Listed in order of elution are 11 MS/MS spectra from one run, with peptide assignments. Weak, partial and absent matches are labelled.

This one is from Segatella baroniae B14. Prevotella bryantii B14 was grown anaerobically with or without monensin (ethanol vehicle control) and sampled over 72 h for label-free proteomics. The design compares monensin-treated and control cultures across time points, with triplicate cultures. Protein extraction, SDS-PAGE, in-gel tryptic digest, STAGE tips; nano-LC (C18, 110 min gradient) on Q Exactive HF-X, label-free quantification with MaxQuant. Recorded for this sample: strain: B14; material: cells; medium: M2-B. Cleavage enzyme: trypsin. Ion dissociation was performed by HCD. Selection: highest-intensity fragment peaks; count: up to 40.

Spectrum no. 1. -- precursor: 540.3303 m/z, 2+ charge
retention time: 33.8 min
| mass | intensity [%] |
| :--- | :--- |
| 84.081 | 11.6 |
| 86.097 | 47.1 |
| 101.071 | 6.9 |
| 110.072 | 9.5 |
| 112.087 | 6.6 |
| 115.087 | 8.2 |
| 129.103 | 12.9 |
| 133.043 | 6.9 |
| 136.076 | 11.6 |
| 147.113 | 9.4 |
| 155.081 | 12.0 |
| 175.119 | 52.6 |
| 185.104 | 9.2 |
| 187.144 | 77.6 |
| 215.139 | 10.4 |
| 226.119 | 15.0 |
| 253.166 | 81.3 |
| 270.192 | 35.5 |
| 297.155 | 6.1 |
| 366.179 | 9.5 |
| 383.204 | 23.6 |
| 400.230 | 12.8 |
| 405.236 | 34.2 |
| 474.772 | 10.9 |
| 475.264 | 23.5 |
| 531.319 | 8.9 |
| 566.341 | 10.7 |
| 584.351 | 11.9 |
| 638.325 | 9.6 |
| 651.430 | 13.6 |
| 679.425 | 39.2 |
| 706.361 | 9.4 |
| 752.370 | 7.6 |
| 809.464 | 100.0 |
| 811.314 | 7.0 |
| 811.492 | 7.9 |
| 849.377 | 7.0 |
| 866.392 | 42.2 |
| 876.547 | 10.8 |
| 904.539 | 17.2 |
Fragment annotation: y1+ 175.119, y3+ 400.230, y5+ 584.351, y7+ 809.464, y7++ 405.236, b2+ 270.192, b5+ 566.341, b6+ 679.425, b8+ 904.539, y3-NH3+ 383.204, y8-NH3++ 474.772, b2-NH3+ 253.166, a6+ 651.430, a8+ 876.547, prec-NH3++ 531.319, int. PQ 226.119, int. PQA 297.155, immonium L/I 86.097, immonium Q 101.071, immonium R-NH3 112.087
Plausible peptides: {"IRPQALPQR with an M+1 precursor": 0.98}
Intensity explained: 64%; From protein: Putative lipoprotein (PBR_0174, D8DZW7); Order not shown by the fragments: I1-R2, P3-Q4, P7-Q8

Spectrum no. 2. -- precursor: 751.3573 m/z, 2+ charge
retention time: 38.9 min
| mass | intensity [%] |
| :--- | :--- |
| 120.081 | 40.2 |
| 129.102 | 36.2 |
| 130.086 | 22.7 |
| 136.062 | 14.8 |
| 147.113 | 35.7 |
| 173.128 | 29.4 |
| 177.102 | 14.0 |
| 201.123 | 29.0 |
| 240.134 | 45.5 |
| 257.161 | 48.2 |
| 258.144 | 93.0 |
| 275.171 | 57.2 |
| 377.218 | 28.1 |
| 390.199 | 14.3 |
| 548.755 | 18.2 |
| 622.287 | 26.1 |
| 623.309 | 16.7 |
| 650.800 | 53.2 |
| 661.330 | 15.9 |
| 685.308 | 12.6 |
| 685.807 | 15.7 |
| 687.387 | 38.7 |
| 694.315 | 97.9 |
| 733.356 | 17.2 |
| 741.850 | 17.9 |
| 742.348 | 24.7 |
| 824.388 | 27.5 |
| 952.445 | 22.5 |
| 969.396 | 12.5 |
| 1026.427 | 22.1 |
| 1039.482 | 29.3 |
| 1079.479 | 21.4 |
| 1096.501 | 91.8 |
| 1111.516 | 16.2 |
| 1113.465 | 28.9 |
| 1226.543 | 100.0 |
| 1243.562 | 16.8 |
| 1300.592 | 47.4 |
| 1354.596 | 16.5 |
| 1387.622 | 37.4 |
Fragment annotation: y1+ 147.113, y2+ 275.171, y3+ 390.199, y5+ 661.330, y6+ 824.388, y7+ 952.445, y8+ 1039.482, y9+ 1096.501, y9++ 548.755, y10+ 1243.562, y10++ 622.287, y11+ 1300.592, y11++ 650.800, y12+ 1387.622, y12++ 694.315, b2+ 201.123, b3+ 258.144, b10+ 1111.516, b11+ 1226.543, b12+ 1354.596, y1-H2O+ 129.102, y1-NH3+ 130.086, y2-H2O+ 257.161, y9-NH3+ 1079.479, y12-H2O++ 685.308, y12-NH3++ 685.807, b3-H2O+ 240.134, a2+ 173.128, prec-H2O++ 741.850, prec-NH3++ 742.348, immonium F 120.081
Plausible peptides: {"ISGFGSQYRDDQK with an M+1 precursor": 0.99}
Intensity explained: 86%; From protein: Cell adhesion domain protein (PBR_2740, D8DZ27); Order not shown by the fragments: R9-D10

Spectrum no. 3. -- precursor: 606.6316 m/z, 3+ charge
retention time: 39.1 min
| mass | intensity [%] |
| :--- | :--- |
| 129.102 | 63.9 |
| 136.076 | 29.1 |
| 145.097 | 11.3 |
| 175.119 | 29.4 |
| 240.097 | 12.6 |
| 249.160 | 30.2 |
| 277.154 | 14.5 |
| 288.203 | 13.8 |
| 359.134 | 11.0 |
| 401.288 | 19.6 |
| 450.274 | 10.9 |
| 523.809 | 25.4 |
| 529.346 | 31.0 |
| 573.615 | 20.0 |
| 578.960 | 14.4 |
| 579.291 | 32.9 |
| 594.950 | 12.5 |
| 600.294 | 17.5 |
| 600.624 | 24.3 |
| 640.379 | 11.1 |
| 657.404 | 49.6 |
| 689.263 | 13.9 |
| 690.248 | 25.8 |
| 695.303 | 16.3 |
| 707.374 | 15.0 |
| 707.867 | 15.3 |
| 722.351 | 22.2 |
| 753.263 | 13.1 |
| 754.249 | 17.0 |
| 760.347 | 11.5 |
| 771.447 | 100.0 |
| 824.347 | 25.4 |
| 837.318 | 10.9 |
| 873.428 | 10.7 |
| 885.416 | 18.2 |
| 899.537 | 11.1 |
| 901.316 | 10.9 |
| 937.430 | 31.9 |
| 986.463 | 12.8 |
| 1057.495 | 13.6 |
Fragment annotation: y1+ 175.119, y2+ 288.203, y3+ 401.288, y4+ 529.346, y5+ 657.404, y6+ 771.447, y7+ 899.537, y7++ 450.274, y8++ 523.809, y5-NH3+ 640.379, b2-NH3+ 240.097, b6-H2O+ 753.263, b6-NH3+ 754.249, b7-NH3+ 901.316, prec-H2O+++ 600.294, prec-NH3+++ 600.624
Plausible peptides: {"QQM[Oxidation]HDDFKNQQLIR with an M+1 precursor": 0.98}
Intensity explained: 45%; From protein: Peptidyl-prolyl cis-trans isomerase family protein (PBR_2815, D8DZV4); Order not shown by the fragments: Q1-D6

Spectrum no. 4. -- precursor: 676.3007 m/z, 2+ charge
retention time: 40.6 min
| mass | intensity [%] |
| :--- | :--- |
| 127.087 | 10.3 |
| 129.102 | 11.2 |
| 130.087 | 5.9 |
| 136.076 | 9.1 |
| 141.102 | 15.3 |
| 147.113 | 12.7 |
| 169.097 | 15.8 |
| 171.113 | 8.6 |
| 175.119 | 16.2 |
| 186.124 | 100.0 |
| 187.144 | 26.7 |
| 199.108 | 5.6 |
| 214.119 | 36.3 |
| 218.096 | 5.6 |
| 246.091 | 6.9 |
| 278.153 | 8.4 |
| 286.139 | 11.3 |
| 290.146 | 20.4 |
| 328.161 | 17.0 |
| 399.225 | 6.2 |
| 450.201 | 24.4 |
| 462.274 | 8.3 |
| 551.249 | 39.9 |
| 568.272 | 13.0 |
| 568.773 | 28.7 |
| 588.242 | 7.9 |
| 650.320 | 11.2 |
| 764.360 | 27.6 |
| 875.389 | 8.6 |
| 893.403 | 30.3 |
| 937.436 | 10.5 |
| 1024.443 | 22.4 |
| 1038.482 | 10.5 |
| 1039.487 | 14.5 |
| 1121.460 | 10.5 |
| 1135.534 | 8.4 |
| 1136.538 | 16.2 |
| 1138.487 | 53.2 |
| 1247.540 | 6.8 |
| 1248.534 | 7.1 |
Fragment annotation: y1+ 147.113, y3+ 450.201, y4+ 551.249, y5+ 650.320, y6+ 764.360, y7+ 893.403, y8+ 1024.443, y9+ 1138.487, b2+ 214.119, b3+ 328.161, b5+ 588.242, y1-H2O+ 129.102, y1-NH3+ 130.087, y7-H2O+ 875.389, y9-NH3+ 1121.460, a2+ 186.124, int. NM-CO 218.096, int. NM 246.091
Plausible peptides: {"NVNMENVTC[Propionamide]EK": 0.75}

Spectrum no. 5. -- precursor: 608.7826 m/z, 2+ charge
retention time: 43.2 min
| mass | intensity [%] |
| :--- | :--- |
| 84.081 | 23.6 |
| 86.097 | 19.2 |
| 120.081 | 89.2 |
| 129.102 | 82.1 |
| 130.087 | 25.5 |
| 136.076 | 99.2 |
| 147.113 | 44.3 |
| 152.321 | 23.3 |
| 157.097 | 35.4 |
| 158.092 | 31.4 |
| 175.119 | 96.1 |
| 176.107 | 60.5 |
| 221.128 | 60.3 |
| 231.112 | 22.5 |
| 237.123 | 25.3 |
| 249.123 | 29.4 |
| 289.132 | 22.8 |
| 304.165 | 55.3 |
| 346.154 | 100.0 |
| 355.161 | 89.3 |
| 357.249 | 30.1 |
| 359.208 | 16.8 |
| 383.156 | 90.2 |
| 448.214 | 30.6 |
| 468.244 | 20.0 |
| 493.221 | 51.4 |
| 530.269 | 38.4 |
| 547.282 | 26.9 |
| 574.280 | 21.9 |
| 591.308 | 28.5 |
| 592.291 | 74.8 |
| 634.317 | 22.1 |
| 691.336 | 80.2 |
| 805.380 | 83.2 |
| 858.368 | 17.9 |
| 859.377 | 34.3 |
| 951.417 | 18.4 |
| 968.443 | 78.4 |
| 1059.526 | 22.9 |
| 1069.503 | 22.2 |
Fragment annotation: y1+ 175.119, y4+ 448.214, y5+ 547.282, y6+ 634.317, y7+ 691.336, y8+ 805.380, y9+ 968.443, b2+ 249.123, y1-NH3+ 158.092, y9-NH3+ 951.417, b2-H2O+ 231.112, a2+ 221.128, immonium F 120.081, immonium Y 136.076
Plausible peptides: {"FTYNGSVSAS[Formyl]R": 0.45, "FTYNGSVS[Formyl]ASR": 0.45}
Same sequence; the site is what is uncertain.
From protein: TonB-dependent receptor, plug (PBR_0363, D8DY14)

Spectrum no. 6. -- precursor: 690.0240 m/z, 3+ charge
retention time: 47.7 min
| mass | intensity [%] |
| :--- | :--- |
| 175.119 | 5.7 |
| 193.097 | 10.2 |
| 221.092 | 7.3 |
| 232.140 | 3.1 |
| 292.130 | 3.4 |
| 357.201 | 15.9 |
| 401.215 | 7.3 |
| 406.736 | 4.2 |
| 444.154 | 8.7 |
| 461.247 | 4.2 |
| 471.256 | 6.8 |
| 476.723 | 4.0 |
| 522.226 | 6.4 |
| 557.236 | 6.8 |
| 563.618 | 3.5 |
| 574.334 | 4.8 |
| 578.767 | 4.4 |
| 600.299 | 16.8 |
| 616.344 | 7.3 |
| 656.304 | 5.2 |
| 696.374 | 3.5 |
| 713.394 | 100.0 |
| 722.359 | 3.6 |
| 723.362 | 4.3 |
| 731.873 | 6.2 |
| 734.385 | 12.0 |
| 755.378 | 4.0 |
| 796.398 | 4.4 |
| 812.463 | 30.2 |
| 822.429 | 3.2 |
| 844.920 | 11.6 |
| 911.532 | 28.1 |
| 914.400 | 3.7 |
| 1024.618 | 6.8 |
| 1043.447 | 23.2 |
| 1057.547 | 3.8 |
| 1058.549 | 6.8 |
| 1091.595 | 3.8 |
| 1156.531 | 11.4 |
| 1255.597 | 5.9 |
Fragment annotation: y1+ 175.119, y3+ 401.215, y5+ 616.344, y6+ 713.394, y6++ 357.201, y7+ 812.463, y7++ 406.736, y8+ 911.532, y9+ 1024.618, y13++ 734.385, b4+ 471.256, b5+ 600.299, b8+ 914.400, b9+ 1043.447, b9++ 522.226, b10+ 1156.531, b10++ 578.767, b11+ 1255.597, y6-NH3+ 696.374, int. EPGC[Carbamidomethyl] 444.154, int. PGC[Carbamidomethyl]EI 557.236, int. PGC[Carbamidomethyl]EIV 656.304
Plausible peptides: {"NDKIEPGC[Carbamidomethyl]EIVVPSKPER with an M+1 precursor": 0.99}
Intensity explained: 78%; From protein: Putative polysaccharide biosynthesis protein (PBR_2418, D8DUL9); Order not shown by the fragments: N1-I4, P6-C8, S14-K15, P16-E17

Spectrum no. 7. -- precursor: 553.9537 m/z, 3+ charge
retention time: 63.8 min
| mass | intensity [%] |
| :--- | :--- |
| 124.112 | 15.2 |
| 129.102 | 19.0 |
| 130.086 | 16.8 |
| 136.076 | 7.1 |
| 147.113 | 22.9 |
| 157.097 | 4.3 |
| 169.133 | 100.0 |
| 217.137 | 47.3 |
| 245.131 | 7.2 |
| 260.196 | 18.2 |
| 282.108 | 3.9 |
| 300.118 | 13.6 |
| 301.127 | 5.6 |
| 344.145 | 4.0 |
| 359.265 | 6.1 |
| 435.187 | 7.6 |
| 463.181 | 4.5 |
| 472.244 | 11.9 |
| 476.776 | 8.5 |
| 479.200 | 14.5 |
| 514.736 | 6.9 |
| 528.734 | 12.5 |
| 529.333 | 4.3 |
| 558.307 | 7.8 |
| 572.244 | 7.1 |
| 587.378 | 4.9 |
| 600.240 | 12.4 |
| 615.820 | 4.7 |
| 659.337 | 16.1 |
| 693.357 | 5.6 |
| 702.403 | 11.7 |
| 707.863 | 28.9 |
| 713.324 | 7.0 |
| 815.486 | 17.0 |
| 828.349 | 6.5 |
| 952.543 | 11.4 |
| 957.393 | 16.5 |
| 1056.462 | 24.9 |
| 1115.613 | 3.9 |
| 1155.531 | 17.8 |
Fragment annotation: y1+ 147.113, y2+ 260.196, y3+ 359.265, y5+ 587.378, y6+ 702.403, y7+ 815.486, y8+ 952.543, y8++ 476.776, y9+ 1115.613, y9++ 558.307, y10++ 615.820, y11++ 659.337, y12++ 707.863, y12+++ 472.244, b2+ 245.131, y1-H2O+ 129.102, y1-NH3+ 130.086, a2+ 217.137, int. PSD-H2O 282.108, int. PSD 300.118, int. YH 301.127, int. DEV 344.145, int. PSDY 463.181, int. PSDYH 600.240, int. PSDYHL 713.324, immonium Y 136.076
Plausible peptides: {"LMPSDYHLDEVVIK with an M+1 precursor": 0.99}
Intensity explained: 57%; From protein: Outer membrane protein beta-barrel domain-containing protein (PBR_0448, D8DUG8); Order not shown by the fragments: L1-M2, E10-V11

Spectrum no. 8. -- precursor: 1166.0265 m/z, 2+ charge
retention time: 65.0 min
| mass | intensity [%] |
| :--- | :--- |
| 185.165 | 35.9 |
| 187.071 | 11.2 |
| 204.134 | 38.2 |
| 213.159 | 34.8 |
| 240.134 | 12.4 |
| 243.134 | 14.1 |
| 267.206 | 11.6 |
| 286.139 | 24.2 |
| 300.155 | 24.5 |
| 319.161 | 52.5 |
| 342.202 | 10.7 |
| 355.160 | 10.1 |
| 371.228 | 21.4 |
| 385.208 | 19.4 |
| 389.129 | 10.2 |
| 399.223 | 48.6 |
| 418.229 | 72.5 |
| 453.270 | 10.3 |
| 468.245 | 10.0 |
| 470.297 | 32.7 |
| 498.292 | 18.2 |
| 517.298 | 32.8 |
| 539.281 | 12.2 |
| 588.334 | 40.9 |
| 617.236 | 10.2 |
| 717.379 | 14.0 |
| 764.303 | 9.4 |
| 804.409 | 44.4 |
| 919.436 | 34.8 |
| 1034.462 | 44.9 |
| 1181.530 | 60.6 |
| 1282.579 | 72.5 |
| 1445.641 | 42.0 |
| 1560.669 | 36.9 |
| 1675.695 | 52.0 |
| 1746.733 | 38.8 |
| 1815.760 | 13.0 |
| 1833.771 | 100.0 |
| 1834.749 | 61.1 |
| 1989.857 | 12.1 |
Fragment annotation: y2+ 204.134, y3+ 319.161, y4+ 418.229, y5+ 517.298, y6+ 588.334, y7+ 717.379, y8+ 804.409, y9+ 919.436, y10+ 1034.462, y11+ 1181.530, y12+ 1282.579, y13+ 1445.641, y14+ 1560.669, y15+ 1675.695, y16+ 1746.733, y17+ 1833.771, y19+ 1989.857, b2+ 213.159, b3+ 342.202, b4+ 399.223, b5+ 498.292, y17-H2O+ 1815.760, a2+ 185.165, a4+ 371.228, a5+ 470.297, int. EG 187.071, int. LE 243.134, int. EGV 286.139, int. LEG 300.155, int. AVVD 385.208, int. SADD 389.129
Plausible peptides: {"VLEGVSADDYTFDDSEAVVDGK": 0.99}
Mass error: -2.3 ppm; Intensity explained: 88%; From protein: Flavodoxin (PBR_2474, D8DZB4); Order not shown by the fragments: V1-L2, G21-K22

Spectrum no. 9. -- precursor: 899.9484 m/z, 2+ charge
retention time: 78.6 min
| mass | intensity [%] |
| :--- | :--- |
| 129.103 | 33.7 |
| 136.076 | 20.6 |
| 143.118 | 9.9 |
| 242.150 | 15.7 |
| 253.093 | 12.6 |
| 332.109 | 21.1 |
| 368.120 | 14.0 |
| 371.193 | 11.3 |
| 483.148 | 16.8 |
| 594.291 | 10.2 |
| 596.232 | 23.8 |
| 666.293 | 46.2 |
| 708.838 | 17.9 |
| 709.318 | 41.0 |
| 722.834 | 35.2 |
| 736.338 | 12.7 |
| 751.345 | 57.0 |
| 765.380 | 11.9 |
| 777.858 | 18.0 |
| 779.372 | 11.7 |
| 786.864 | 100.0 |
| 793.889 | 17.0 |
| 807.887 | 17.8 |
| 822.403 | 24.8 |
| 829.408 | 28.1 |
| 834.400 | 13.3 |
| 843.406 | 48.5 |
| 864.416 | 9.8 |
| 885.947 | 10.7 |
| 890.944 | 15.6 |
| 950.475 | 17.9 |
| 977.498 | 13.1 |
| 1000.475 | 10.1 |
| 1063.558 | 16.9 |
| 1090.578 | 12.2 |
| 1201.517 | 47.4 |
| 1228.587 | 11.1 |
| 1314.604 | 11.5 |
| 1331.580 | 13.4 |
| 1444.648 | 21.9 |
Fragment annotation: y8+ 864.416, y9+ 977.498, y10+ 1090.578, y14++ 786.864, y15++ 843.406, b5+ 594.291, b6+ 709.318, b7+ 822.403, b10+ 1063.558, y1-H2O+ 129.103, y14-H2O++ 777.858, y15-H2O++ 834.400, prec-H2O++ 890.944, int. IAG 242.150, int. DHD 368.120, int. DHDD 483.148, immonium Y 136.076
Plausible peptides: {"LLDHDDLIAGLSED[Dehydrated]YK": 0.15, "LLDHDDLIAGLS[Dehydrated]EDYK": 0.10, "LLDHDDLIAGLSE[Dehydrated]DYK": 0.10}
Same sequence; the site is what is uncertain.

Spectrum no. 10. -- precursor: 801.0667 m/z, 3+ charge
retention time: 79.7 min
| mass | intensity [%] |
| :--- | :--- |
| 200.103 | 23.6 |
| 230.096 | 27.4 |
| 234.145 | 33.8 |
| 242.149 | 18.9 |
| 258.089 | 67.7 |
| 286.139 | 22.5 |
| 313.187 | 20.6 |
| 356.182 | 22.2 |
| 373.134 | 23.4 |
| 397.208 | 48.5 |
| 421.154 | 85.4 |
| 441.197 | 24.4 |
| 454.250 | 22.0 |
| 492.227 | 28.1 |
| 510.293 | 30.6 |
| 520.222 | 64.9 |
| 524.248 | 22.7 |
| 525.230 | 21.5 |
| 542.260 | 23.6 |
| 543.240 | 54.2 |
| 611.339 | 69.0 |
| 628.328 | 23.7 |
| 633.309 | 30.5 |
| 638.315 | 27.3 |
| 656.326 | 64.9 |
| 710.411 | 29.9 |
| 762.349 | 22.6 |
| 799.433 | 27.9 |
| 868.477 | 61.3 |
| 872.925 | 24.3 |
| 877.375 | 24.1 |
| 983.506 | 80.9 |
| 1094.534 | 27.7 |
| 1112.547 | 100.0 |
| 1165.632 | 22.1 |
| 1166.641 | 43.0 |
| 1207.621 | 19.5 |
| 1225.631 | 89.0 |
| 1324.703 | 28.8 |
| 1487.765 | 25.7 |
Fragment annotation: y2+ 234.145, y3+ 397.208, y4+ 510.293, y5+ 611.339, y6+ 710.411, y8+ 868.477, y9+ 983.506, y10+ 1112.547, y11+ 1225.631, y12+ 1324.703, y13+ 1487.765, y15++ 872.925, b4+ 373.134, b6+ 543.240, b7+ 656.326, y10-H2O+ 1094.534, y11-H2O+ 1207.621, b6-H2O+ 525.230, b7-H2O+ 638.315, a7+ 628.328, int. PC[Carbamidomethyl]-CO 230.096, int. PC[Carbamidomethyl] 258.089, int. DLG 286.139, int. PC[Carbamidomethyl]Y 421.154, int. PC[Carbamidomethyl]YV 520.222, int. PC[Carbamidomethyl]YVL 633.309, int. PC[Carbamidomethyl]YVLE 762.349
Plausible peptides: {"AADDLGIPC[Carbamidomethyl]YVLEDGTVTLYSK with an M+1 precursor": 0.90}
Intensity explained: 79%; From protein: Glutaredoxin-related protein (PBR_0211, D8DV48); Order not shown by the fragments: A1-D4, L5-G6, P8-C9, G15-T16, S21-K22

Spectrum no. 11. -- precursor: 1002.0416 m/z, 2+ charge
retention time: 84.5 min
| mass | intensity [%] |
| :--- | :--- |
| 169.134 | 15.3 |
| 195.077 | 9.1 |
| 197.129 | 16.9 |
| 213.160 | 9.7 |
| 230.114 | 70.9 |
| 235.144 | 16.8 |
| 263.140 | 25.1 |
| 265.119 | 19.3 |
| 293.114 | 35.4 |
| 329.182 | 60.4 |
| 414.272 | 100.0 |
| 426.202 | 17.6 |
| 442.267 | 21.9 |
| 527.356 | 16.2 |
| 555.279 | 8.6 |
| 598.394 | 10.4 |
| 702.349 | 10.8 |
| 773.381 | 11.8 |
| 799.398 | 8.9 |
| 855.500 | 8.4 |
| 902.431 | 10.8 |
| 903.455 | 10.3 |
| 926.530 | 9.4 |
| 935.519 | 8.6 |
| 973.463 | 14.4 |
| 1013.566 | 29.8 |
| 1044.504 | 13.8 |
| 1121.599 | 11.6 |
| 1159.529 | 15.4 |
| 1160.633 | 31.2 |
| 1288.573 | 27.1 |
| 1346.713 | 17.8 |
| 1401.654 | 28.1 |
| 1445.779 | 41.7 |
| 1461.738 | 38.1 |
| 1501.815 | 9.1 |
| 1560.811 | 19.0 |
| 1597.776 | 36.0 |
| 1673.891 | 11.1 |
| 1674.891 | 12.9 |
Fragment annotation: y4+ 414.272, y5+ 527.356, y6+ 598.394, y8+ 855.500, y9+ 926.530, y10+ 1013.566, y11+ 1160.633, y12+ 1346.713, y13+ 1461.738, y14+ 1560.811, y15+ 1673.891, b2+ 230.114, b3+ 329.182, b4+ 442.267, int. VL 213.160, y15+ M+1 1674.891
Plausible peptides: {"TQVLVDWFSAQEALPGLK with an M+1 precursor": 0.99}
Intensity explained: 53%; From protein: Endopeptidase PepO (pepO, D8DW82); Order not shown by the fragments: T1-Q2, Q11-E12, P15-K18